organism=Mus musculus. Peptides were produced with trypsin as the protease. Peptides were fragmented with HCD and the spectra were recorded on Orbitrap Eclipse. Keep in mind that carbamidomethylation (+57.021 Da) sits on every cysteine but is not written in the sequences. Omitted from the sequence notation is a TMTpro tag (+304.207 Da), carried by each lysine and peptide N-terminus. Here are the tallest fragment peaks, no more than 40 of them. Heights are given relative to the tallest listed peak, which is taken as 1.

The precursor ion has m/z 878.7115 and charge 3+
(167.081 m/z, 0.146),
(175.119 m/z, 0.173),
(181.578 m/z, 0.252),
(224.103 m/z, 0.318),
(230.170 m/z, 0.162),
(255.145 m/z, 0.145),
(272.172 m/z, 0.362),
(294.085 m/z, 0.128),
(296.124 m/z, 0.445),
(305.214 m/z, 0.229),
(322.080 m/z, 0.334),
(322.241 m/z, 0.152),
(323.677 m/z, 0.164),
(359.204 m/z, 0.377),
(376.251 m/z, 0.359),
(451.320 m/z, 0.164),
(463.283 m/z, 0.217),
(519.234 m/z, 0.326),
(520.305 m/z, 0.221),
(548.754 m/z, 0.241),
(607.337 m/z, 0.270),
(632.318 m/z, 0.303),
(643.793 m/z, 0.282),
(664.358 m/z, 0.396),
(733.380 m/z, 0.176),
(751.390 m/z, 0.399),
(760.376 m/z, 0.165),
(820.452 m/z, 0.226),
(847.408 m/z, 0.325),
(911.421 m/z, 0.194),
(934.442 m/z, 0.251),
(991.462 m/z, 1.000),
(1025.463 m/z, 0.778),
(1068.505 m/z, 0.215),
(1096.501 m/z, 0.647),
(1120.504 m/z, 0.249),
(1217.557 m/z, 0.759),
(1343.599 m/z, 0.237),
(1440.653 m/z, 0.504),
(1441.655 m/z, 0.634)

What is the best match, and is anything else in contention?
ASGSGSCNAPGS[Phospho]PEGSSQLCSPR
Assignment confidence: 99%

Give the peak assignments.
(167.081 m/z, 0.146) ?,
(175.119 m/z, 0.173) y1,
(181.578 m/z, 0.252) ?,
(224.103 m/z, 0.318) ?,
(230.170 m/z, 0.162) ?,
(255.145 m/z, 0.145) y2-NH3,
(272.172 m/z, 0.362) y2,
(294.085 m/z, 0.128) ?,
(296.124 m/z, 0.445) ?,
(305.214 m/z, 0.229) intact tag,
(322.080 m/z, 0.334) int. PGS[Phospho],
(322.241 m/z, 0.152) ?,
(323.677 m/z, 0.164) ?,
(359.204 m/z, 0.377) y3,
(376.251 m/z, 0.359) b1,
(451.320 m/z, 0.164) ?,
(463.283 m/z, 0.217) b2,
(519.234 m/z, 0.326) y4,
(520.305 m/z, 0.221) b3,
(548.754 m/z, 0.241) ?,
(607.337 m/z, 0.270) b4,
(632.318 m/z, 0.303) y5,
(643.793 m/z, 0.282) y12-H3PO4²⁺,
(664.358 m/z, 0.396) b5,
(733.380 m/z, 0.176) b6-H2O,
(751.390 m/z, 0.399) b6,
(760.376 m/z, 0.165) y6,
(820.452 m/z, 0.226) ?,
(847.408 m/z, 0.325) y7,
(911.421 m/z, 0.194) b7,
(934.442 m/z, 0.251) y8,
(991.462 m/z, 1.000) y9,
(1025.463 m/z, 0.778) b8,
(1068.505 m/z, 0.215) a9,
(1096.501 m/z, 0.647) b9,
(1120.504 m/z, 0.249) y10,
(1217.557 m/z, 0.759) y11,
(1343.599 m/z, 0.237) y13-H3PO4,
(1440.653 m/z, 0.504) y14-H3PO4,
(1441.655 m/z, 0.634) y14-H3PO4 M+1

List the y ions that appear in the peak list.
y1, y2, y3, y4, y5, y6, y7, y8, y9, y10 and y11.